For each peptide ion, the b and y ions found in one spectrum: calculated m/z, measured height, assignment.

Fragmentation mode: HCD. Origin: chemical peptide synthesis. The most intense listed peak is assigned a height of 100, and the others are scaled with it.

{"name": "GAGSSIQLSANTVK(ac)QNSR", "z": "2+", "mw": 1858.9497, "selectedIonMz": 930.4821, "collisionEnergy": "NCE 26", "mz": [175.1190, 262.1510, 273.1194, 360.1514, 376.1939, 473.2354, 504.2525, 601.2940, 674.3580, 694.3680, 714.3781, 750.9101, 773.4265, 794.4261, 801.4101, 866.4528, 872.4472, 874.4741, 986.4902, 988.5170, 1059.5542, 1087.5378, 1146.5862, 1186.6062, 1259.6703, 1356.7118, 1387.7288, 1484.7704, 1500.8129, 1587.8448], "intensity": [3, 6, 3, 4, 14, 8, 22, 12, 38, 5, 17, 1, 13, 1, 7, 4, 2, 16, 1, 30, 34, 2, 100, 4, 53, 3, 47, 1, 6, 2], "ann": ["y1", "y2", "b4", "b5", "y3", "b6", "y4", "b7", "y5", "y12^2", "b8", "y13^2", "y6", "y14^2", "b9", "y16^2", "b10", "y7", "b11", "y8", "y9", "b12", "y10", "b13", "y11", "b14", "y12", "b15", "y13", "y14"]}

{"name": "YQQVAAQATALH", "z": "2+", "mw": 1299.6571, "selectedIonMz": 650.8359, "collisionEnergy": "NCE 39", "mz": [156.0768, 269.1608, 292.1292, 340.1979, 356.1928, 420.1878, 441.2456, 512.2827, 519.2562, 640.3413, 711.3784, 782.4155, 881.4839, 1009.5425], "intensity": [100, 34, 74, 17, 2, 20, 15, 10, 2, 2, 5, 8, 3, 1], "ann": ["y1", "y2", "b2", "y3", "y7^2", "b3", "y4", "y5", "b4", "y6", "y7", "y8", "y9", "y10"]}

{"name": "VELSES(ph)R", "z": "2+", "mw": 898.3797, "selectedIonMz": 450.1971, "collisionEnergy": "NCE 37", "mz": [175.1190, 229.1183, 342.1173, 558.1920, 671.2760], "intensity": [29, 100, 3, 10, 9], "ann": ["y1", "b2", "y2", "y4", "y5"]}

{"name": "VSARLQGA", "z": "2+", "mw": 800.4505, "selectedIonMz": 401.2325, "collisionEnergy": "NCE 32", "mz": [147.0764, 187.1077, 414.2459, 544.3202, 615.3573, 655.3886, 702.3893], "intensity": [7, 6, 4, 5, 33, 9, 100], "ann": ["y2", "b2", "b4", "y5", "y6", "b6", "y7"]}

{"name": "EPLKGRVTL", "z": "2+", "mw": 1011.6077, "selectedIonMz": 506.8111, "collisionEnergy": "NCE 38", "mz": [132.1019, 227.1026, 233.1496, 337.2214, 390.7400, 393.7634, 441.2638, 442.2898, 488.3191, 545.3406, 673.4355, 786.5196, 881.5203, 883.5724], "intensity": [6, 3, 8, 11, 2, 5, 27, 13, 5, 100, 75, 43, 2, 3], "ann": ["y1", "b2", "y2", "y6^2", "b7^2", "y7^2", "b8^2", "y8^2", "y4", "y5", "y6", "y7", "b8", "y8"]}

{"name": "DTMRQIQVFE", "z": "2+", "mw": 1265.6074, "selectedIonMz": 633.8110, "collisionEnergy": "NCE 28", "mz": [148.0604, 217.0819, 295.1288, 316.6447, 373.1867, 394.1973, 437.2160, 486.7502, 504.2235, 522.2559, 560.2844, 632.2820, 745.3661, 873.4247, 919.4996, 972.4931, 1050.5400, 1119.5615], "intensity": [29, 4, 100, 2, 7, 7, 45, 20, 6, 4, 1, 10, 25, 68, 2, 96, 1, 11], "ann": ["y1", "b2", "y2", "b5^2", "b6^2", "y3", "b7^2", "b8^2", "b4", "y4", "b9^2", "b5", "b6", "b7", "y7", "b8", "y8", "b9"]}

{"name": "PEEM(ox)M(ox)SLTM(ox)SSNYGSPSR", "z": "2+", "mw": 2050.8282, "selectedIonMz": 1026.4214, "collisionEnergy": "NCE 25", "mz": [227.1026, 356.1452, 359.2037, 446.2358, 503.1806, 503.2572, 650.2160, 666.3206, 737.2480, 780.3635, 848.8524, 850.3321, 867.3955, 913.3737, 951.3798, 954.4276, 1098.4152, 1101.4629, 1185.4473, 1202.5106, 1315.5947, 1402.6267, 1693.6390], "intensity": [11, 22, 100, 33, 22, 56, 33, 33, 11, 22, 11, 44, 33, 33, 22, 67, 11, 44, 11, 100, 22, 33, 22], "ann": ["b2", "b3", "y3", "y4", "b4", "y5", "b5", "y6", "b6", "y7", "y15^2", "b7", "y8", "y16^2", "b8", "y9", "b9", "y10", "b10", "y11", "y12", "y13", "b15"]}

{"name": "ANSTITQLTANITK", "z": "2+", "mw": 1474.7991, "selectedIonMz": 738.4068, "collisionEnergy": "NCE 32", "mz": [147.1128, 186.0873, 248.1605, 273.1194, 361.2445, 374.1670, 475.2875, 487.2511, 495.2849, 546.3246, 588.2988, 647.3723, 716.3574, 760.4564, 829.4414, 888.5149, 989.5626, 1102.6466, 1203.6943, 1290.7263], "intensity": [8, 38, 20, 12, 8, 8, 20, 4, 3, 21, 2, 43, 1, 38, 2, 25, 100, 27, 11, 10], "ann": ["y1", "b2", "y2", "b3", "y3", "b4", "y4", "b5", "y9^2", "y5", "b6", "y6", "b7", "y7", "b8", "y8", "y9", "y10", "y11", "y12"]}

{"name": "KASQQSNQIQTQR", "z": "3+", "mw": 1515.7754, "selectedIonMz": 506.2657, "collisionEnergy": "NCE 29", "mz": [175.1190, 200.1394, 266.6455, 272.1479, 303.1775, 323.1876, 372.6854, 404.2252, 415.2299, 436.7147, 532.2838, 543.2885, 630.3206, 645.3679, 744.3635, 773.4265, 872.4221, 887.4694, 985.5061], "intensity": [15, 4, 2, 2, 5, 2, 10, 28, 5, 20, 100, 11, 9, 33, 11, 8, 30, 2, 5], "ann": ["y1", "b2", "y4^2", "b5^2", "y2", "y5^2", "b7^2", "y3", "b4", "b8^2", "y4", "b5", "b6", "y5", "b7", "y6", "b8", "y7", "b9"]}

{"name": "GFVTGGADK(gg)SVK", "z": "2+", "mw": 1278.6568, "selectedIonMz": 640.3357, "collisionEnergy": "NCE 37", "mz": [147.1128, 205.0972, 246.1812, 304.1656, 333.2133, 381.2112, 405.2133, 409.7220, 438.2327, 488.7565, 575.3511, 690.3781, 761.4152, 818.4366, 875.4581, 976.5058, 1075.5742], "intensity": [12, 81, 3, 15, 15, 4, 8, 5, 4, 5, 36, 17, 18, 36, 87, 100, 13], "ann": ["y1", "b2", "y2", "b3", "y3", "y6^2", "b4", "y7^2", "y8^2", "y9^2", "y4", "y5", "y6", "y7", "y8", "y9", "y10"]}